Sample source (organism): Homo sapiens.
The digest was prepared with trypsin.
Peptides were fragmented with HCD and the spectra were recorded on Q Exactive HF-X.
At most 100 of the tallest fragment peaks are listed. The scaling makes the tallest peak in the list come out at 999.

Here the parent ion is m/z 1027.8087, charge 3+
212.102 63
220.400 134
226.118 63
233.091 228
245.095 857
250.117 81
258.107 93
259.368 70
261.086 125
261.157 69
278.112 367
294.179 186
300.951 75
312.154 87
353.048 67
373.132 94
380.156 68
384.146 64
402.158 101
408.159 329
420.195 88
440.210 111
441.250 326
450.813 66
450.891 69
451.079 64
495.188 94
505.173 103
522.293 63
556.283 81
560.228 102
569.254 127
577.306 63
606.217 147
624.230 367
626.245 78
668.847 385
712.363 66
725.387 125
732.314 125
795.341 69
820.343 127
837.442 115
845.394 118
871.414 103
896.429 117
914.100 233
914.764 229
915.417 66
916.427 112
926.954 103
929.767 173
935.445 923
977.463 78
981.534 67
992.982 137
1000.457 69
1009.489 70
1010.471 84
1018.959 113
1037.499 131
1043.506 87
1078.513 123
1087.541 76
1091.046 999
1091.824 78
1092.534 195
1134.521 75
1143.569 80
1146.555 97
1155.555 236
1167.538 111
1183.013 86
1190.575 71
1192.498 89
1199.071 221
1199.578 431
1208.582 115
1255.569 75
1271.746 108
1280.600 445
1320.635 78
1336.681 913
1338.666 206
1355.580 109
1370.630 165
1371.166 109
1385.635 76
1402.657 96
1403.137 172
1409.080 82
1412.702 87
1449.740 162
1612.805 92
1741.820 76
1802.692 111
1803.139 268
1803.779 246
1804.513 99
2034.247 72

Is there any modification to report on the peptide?
Yes, this peptide carries oxidation on M4.

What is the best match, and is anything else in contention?
1) YNPM[+15.9949]YSEPVDQEYLPEELRGVDFFK - near certain

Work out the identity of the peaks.
294.179 (y2), 441.250 (y3), 556.283 (y4), 712.363 (y6), 981.534 (y8), 1336.681 (y11), 668.847 (y11^2), 1449.740 (y12), 725.387 (y12^2), 1612.805 (y13), 992.982 (y16^2), 1091.046 (y18^2), 1155.555 (y19^2), 1199.071 (y20^2), 1280.600 (y21^2), 1402.657 (y23^2), 278.112 (b2), 926.954 (y15-17^2), 1146.555 (y19-18^2), 1190.575 (y20-17^2), 261.086 (b2-17), 505.173 (b4-17), 1385.635 (b23-18^2), 250.117 (a2), 312.154 (internal-PVD), 373.132 (internal-DQE), 408.159 (internal-PM[+15.9949]Y), 440.210 (internal-PVDQ), 495.188 (internal-PM[+15.9949]YS), 569.254 (internal-PVDQE), 624.230 (internal-PM[+15.9949]YSE), 732.314 (internal-PVDQEY), 1199.578 (y20^2 M+1)